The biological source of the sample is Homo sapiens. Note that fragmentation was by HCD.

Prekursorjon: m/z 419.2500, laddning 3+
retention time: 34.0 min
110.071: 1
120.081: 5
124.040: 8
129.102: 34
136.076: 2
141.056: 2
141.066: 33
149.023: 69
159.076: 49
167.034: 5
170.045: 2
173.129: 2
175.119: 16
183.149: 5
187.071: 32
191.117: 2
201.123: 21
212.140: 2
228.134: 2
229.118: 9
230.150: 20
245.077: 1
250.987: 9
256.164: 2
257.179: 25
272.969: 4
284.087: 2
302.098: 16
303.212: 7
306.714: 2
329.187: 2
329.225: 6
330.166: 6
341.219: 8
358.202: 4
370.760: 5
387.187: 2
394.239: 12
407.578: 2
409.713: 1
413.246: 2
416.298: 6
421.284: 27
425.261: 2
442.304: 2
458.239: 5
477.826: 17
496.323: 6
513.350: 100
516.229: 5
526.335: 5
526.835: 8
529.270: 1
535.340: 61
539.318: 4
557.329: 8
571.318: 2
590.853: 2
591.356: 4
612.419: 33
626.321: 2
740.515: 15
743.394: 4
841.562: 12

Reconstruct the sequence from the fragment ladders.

The neutral mass of the precursor (m/z 419.2500, 3+) is 1254.728 Da.

y series, read from the C-terminus, starting from water plus a proton (19.018):
y1 175.119: +156.101 = R
y2 303.212: +128.093 = K
y3 416.298: +113.086 = L/I
y4 513.350: +97.052 = P
y5 612.419: +99.069 = V
y6 740.515: +128.096 = K
y7 841.562: +101.047 = T
The gap from the last y ion to the whole peptide (MH+) is 414.17, which corresponds to residues left unassigned

Series: b; read from: N-terminus; start: a proton (1.007):
b? 187.071: +186.064 = tentatively W, or A + D, or E + G, order unknown
b? 302.098: +115.027 = D
b? 516.229: +214.131 = tentatively L/I + T, order unknown
b? 743.394: +227.165 = tentatively K + V, order unknown

Joining the ladders at b 302.098 and y 841.562: 113.08 = L/I

Result: [186.064]DLTKVPLKR, incomplete where a mass is shown. Read L as L or I.

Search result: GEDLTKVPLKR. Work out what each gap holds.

GE weighs 186.064, for the gap of 186.064.
Its calculated mass is 1254.730 Da, and the precursor gives 1254.728.

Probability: 99%
Fragment matches: 175.119 is y1, 303.212 is y2, 416.298 is y3, 513.350 is y4, 257.179 is y4^2, 612.419 is y5, 306.714 is y5^2, 740.515 is y6, 370.760 is y6^2, 841.562 is y7, 421.284 is y7^2, 477.826 is y8^2, 535.340 is y9^2, 187.071 is b2, 302.098 is b3, 516.229 is b5, 743.394 is b7, 496.323 is y4-17, 526.335 is y9-18^2, 590.853 is y10-18^2, 284.087 is b3-18, 159.076 is a2, 413.246 is p-18^3, 201.123 is internal DL-28, 212.140 is internal TK-18, 229.118 is internal DL, 230.150 is internal TK, 245.077 is internal ED, 330.166 is internal DLT, 442.304 is internal LTKV